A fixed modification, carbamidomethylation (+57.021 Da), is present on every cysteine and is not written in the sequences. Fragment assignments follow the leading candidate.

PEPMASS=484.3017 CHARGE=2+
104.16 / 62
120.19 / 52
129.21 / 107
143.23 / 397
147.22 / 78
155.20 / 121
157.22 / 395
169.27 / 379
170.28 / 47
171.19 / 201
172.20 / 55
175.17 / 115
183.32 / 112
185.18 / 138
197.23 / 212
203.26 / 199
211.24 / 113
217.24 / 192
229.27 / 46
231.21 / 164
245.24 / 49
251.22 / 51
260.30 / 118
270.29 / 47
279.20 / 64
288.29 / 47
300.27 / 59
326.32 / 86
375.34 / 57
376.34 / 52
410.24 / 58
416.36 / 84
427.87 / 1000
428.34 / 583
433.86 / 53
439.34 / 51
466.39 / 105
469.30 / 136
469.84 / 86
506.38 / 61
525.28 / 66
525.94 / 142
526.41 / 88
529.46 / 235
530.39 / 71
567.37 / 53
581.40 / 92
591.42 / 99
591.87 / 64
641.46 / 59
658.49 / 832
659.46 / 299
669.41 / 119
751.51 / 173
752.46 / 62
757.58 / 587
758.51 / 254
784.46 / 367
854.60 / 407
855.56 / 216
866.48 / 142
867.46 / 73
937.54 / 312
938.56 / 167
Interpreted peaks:
m/z 157.22: y1-H2O
m/z 175.17: y1
m/z 183.32: a2
m/z 211.24: b2
m/z 270.29: y2-H2O
m/z 288.29: y2
m/z 416.36: y3
m/z 427.87: y7²⁺
m/z 439.34: b4
m/z 529.46: y4
m/z 530.39: y4 13C
m/z 641.46: y5-NH3
m/z 658.49: y5
m/z 659.46: y5 13C
m/z 757.58: y6
m/z 758.51: y6 13C
m/z 854.60: y7
m/z 855.56: y7 13C
Sequence: IPVELQIR - confident
Chemical formula: C44H78N12O12 | Calculated mass: 966.5862 Da | Error: +2.7 ppm | Backbone bonds with an ion: 7 of 7 | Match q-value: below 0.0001 | Protein's organism: Nitrosopumilus maritimus | Measured neutral mass: 966.589 Da

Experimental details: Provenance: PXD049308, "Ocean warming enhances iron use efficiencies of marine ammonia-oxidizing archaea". Sampled organism(s): Nitrosopumilus maritimus SCM1. Conditions of this sample: strain: SCM1; material: whole cells; medium: trace metal clean medium with 1 mM ammonia. The digestion used trypsin. These spectra were measured on Orbitrap Fusion. Expect fragment mass errors of up to 0.5 m/z.